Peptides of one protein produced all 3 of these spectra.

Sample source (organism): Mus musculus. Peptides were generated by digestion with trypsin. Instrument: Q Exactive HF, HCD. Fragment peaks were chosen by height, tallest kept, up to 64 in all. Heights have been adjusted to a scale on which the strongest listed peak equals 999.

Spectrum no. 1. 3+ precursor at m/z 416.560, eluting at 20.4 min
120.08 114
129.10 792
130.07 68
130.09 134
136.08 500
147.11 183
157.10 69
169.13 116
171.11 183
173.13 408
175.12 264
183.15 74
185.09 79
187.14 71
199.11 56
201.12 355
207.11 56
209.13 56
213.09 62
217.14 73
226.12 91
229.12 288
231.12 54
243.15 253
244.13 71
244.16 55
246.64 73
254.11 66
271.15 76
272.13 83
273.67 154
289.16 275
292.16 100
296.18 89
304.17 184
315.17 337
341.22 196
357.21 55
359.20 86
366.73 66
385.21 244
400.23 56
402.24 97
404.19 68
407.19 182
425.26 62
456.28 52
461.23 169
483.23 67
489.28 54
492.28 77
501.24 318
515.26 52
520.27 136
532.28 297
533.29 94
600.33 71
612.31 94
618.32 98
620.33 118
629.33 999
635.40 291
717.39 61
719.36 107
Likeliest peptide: YKDLVPDNRK, probability 0.99
Ion assignments: {"147.11": "y(1) +K", "209.13": "y(3)(2+) +NR", "532.28": "y(4) +D", "629.33": "y(5) +P", "315.17": "y(5)(2+)", "292.16": "b(2) +YK", "407.19": "b(3) +D", "520.27": "b(4) +L", "129.10": "y(1)-H2O", "130.09": "y(1)-NH3", "400.23": "y(3)-NH3", "515.26": "y(4)-NH3", "612.31": "y(5)-NH3", "492.28": "a(4)", "357.21": "internal KDL", "456.28": "internal KDLV", "483.23": "internal PDNR", "136.08": "immonium Y"}

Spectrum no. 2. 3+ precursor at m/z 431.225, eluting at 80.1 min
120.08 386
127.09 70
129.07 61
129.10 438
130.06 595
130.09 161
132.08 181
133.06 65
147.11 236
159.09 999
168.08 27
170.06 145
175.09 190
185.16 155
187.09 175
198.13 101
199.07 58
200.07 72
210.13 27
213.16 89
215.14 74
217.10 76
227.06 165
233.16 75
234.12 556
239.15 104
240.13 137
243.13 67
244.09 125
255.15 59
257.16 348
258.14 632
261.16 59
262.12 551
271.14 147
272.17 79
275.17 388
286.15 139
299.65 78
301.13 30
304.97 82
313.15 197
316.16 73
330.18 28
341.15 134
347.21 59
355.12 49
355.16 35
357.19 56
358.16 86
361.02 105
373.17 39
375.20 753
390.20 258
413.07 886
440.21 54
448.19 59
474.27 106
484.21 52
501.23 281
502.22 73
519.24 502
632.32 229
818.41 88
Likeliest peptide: NFIVWLEDQK, probability 0.99
Ion assignments: {"147.11": "y(1) +K", "275.17": "y(2) +Q", "390.20": "y(3) +D", "519.24": "y(4) +E", "632.32": "y(5) +L", "818.41": "y(6) +W", "262.12": "b(2) +NF", "375.20": "b(3) +I", "474.27": "b(4) +V", "129.10": "y(1)-H2O", "130.09": "y(1)-NH3", "257.16": "y(2)-H2O", "258.14": "y(2)-NH3", "373.17": "y(3)-NH3", "187.09": "y(3)-NH3(2+)", "501.23": "y(4)-H2O", "357.19": "b(3)-H2O", "234.12": "a(2)", "347.21": "a(3)", "185.16": "internal IV-CO", "213.16": "internal IV", "215.14": "internal LE-CO", "233.16": "internal FI-CO", "243.13": "internal LE", "244.09": "internal DQ", "261.16": "internal FI", "286.15": "internal VW", "120.08": "immonium F", "159.09": "immonium W"}

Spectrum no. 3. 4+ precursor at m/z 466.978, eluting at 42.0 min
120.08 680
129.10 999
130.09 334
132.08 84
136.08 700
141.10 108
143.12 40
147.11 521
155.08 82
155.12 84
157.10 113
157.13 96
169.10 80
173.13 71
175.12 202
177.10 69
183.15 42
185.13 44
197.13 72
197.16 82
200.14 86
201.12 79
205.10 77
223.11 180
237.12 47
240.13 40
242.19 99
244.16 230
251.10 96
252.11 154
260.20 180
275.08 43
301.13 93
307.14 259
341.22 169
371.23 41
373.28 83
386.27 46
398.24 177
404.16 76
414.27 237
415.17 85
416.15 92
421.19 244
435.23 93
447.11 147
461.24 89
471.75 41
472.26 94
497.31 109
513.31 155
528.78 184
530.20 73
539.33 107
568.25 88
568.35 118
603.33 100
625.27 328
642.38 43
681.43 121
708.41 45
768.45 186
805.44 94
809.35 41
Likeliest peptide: KLTALDYHNPSGFNC(+57.02)K, probability 0.99
Ion assignments: {"147.11": "y(1) +K", "307.14": "y(2) +C(+57.02)", "421.19": "y(3) +N", "568.25": "y(4) +F", "625.27": "y(5) +G", "809.35": "y(7) +PS", "242.19": "b(2) +KL", "414.27": "b(4) +TA", "642.38": "b(6) +LD", "805.44": "b(7) +Y", "471.75": "b(8)(2+) +H", "528.78": "b(9)(2+) +N", "129.10": "y(1)-H2O", "130.09": "y(1)-NH3", "404.16": "y(3)-NH3", "386.27": "a(4)", "157.13": "internal AL-CO", "177.10": "internal GF-CO", "185.13": "internal AL", "205.10": "internal GF", "252.11": "internal HN", "275.08": "internal NC(+57.02)", "301.13": "internal YH", "415.17": "internal YHN", "416.15": "internal DYH", "530.20": "internal DYHN", "120.08": "immonium F", "136.08": "immonium Y"}

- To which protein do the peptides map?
  RNA transcription, translation and transport factor protein (RTRAF, Q9CQE8).

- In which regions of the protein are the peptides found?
  KLTALDYHNPSGFNCK (5-20), NFIVWLEDQK (27-36), YKDLVPDNRK (99-108).

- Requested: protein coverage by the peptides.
  36 of its 244 residues (15%).